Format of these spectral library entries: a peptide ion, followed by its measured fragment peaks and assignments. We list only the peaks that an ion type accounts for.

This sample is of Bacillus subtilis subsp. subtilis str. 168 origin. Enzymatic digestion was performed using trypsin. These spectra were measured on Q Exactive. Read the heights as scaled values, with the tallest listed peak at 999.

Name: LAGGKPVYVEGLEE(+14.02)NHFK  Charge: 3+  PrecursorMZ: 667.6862
102.055 : 166 = imm(E)
110.072 : 141 = imm(H)
129.102 : 999 = y1-H2O
130.087 : 90 = y1-NH3
136.076 : 482 = imm(Y)
147.113 : 158 = y1
157.134 : 819 = a2
169.134 : 197 = internal PV-CO
185.129 : 466 = b2
186.124 : 261 = internal GK
197.129 : 197 = internal PV
243.146 : 166 = internal GGK
294.182 : 232 = y2
360.191 : 200 = internal PVY
427.267 : 92 = b5
431.239 : 203 = y3
459.259 : 95 = internal PVYV
545.284 : 164 = y4
623.391 : 171 = b7
688.343 : 245 = y5
758.456 : 110 = a8
786.452 : 598 = b8
799.368 : 200 = y6-H2O
817.388 : 429 = y6
885.520 : 168 = b9
930.466 : 114 = y7
987.490 : 747 = y8
1071.580 : 187 = b11
1098.521 : 262 = y9-H2O
1116.534 : 484 = y9
1215.597 : 98 = y10
1378.656 : 115 = y11
1574.791 : 122 = y13
1887.956 : 174 = y17
Probability: 85%